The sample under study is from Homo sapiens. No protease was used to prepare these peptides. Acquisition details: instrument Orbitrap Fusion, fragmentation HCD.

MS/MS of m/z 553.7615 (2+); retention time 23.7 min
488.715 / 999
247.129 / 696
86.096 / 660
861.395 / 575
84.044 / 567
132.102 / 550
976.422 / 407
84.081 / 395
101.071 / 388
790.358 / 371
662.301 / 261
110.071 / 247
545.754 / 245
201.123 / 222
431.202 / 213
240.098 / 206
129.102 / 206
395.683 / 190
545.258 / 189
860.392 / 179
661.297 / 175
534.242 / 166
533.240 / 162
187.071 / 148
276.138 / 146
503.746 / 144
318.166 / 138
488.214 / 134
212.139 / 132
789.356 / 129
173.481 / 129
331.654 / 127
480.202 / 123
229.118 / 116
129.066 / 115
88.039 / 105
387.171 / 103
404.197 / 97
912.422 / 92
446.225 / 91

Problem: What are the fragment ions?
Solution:
132.10	y1 +L
247.13	y2 +D
318.17	y3 +A
446.23	y4 +Q
276.14	b2 +KM[Oxidation]
404.20	b3 +Q
533.24	b4 +E
661.30	b5 +Q
789.36	b6 +Q
860.39	b7 +A
488.21	b8++ +D
229.12	y2-H2O
212.14	b2-CH4SO
387.17	b3-NH3
84.04	imm. E-H2O
84.08	imm. K-NH3
86.10	imm. L/I
88.04	imm. D
101.07	imm. Q

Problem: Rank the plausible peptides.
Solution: KM[Oxidation]QEQQADL
Conf.: very strong, 99%

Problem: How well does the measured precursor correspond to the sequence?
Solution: The m/z should be 553.7610 in theory, so the error is +1.0 ppm.

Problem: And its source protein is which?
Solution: Dynactin subunit 1 (DCTN1, Q14203), residues 264 to 272.